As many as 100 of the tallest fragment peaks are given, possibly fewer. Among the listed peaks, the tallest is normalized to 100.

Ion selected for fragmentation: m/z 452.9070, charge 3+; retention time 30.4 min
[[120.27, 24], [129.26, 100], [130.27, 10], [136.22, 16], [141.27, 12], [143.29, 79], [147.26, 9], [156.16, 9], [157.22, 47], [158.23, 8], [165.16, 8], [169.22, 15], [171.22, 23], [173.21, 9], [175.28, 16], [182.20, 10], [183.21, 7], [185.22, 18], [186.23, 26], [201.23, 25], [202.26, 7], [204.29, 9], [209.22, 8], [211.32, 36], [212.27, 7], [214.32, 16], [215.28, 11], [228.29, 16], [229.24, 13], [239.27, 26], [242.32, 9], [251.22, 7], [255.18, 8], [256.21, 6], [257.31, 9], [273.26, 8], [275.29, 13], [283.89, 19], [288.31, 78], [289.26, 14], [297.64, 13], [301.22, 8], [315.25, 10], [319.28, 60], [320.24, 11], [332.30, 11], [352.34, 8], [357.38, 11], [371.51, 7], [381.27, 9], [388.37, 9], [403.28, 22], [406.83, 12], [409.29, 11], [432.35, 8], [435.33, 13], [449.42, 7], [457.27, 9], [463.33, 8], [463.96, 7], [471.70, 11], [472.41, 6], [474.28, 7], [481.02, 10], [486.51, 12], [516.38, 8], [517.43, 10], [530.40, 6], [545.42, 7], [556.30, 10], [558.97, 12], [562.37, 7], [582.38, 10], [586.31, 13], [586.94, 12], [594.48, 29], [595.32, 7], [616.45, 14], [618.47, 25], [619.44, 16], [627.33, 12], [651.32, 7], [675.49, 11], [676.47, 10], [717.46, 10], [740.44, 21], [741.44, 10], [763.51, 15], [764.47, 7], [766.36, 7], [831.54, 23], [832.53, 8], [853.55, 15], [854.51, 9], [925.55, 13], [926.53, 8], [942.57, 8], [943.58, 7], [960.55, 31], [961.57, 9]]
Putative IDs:
1) GKAEAHFALIHY - 0.99
Modified residues: none
Chemical formula: C64H93N17O16
Calculated mass: 1355.6986 Da
Mass error: +0.4 ppm
Share of listed intensity explained: 31%
Cleavages seen: 10 of 11
Taxon: Homo sapiens
Neutral mass: 1355.699 Da
Peptide ends: one end was not made by the enzyme
Marked peaks:
182.20 → y1
319.28 → y2
432.35 → y3
545.42 → y4
616.45 → y5
763.51 → y6
486.51 → y8^2
586.31 → y10^2
186.23 → b2
257.31 → b3
129.26 → b3^2
457.27 → b5
594.48 → b6
371.51 → b7^2
406.83 → b8^2
925.55 → b9
463.33 → b9^2
169.22 → b2-NH3
239.27 → b3-H2O
301.22 → y2-H2O or y7^3
120.27 → immonium F
136.22 → immonium Y
595.32 → b6 13C
764.47 → y6 13C
926.53 → b9 13C

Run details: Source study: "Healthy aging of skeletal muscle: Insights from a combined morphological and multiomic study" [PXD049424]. The specimen is from Homo sapiens. Sample conditions: material: skeletal muscle biopsy; clinical group: healthy (no neuromuscular disorder); extract: whole tissue protein lysate, tryptic digest. Proteins were subjected to digestion with trypsin. Measured on Orbitrap Fusion Lumos (HCD). Expect fragment mass errors of up to 0.5 m/z.